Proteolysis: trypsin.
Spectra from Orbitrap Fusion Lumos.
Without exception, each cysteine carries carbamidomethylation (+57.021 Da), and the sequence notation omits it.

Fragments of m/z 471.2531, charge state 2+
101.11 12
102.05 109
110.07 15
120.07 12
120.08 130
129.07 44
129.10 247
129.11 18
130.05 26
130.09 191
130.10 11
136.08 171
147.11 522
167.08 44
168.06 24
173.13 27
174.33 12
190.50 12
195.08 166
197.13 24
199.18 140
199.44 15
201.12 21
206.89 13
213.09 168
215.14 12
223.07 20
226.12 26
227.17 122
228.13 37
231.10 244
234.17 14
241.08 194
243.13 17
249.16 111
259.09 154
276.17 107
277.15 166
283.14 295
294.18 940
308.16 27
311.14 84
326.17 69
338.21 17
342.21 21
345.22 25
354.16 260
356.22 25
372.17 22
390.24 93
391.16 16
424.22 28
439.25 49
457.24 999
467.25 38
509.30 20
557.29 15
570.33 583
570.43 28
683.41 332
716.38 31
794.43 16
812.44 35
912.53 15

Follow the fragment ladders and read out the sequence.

Precursor m/z 471.2531, charge 2+, neutral mass 940.492 Da.

In the y series, reading runs from the C-terminus and begins at water plus a proton (19.018):
y1 147.11: +128.09 = K
y2 294.18: +147.07 = F
y3 457.24: +163.06 = Y
y4 570.33: +113.09 = L/I
y5 683.41: +113.08 = L/I
y6 812.44: +129.03 = E
Last y ion to MH+: 129.06 = E

Reading the b ions from the N-terminus, with a proton (1.007) as the start:
b2 259.09: +258.08 = a mass that would fit E + E
b3 372.17: +113.08 = L/I

Matched to EELLYFK, 940.491 Da calc. The mass differences alone cannot distinguish L from I.

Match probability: 99%
Fragment matches:
y3 457.24
y2 294.18
y4 570.33
y1 147.11
y5 683.41
int. YF-CO 283.14
b3-H2O 354.16
y1-H2O 129.10
a2 231.10
b2-H2O 241.08
y1-NH3 130.09
imm(Y) 136.08
y2-NH3 277.15
b2 259.09
int. LL-CO 199.18
imm(F) 120.08
int. LL 227.17
a1 102.05
y2-H2O 276.17
int. LLY 390.24
int. YF 311.14
b4-H2O 467.25
y6 812.44
int. LYF 424.22
int. ELL 356.22
b3 372.17
y5++ 342.21
int. ELL-H2O 338.21
int. EL 243.13
int. EL-CO 215.14
imm(K) 101.11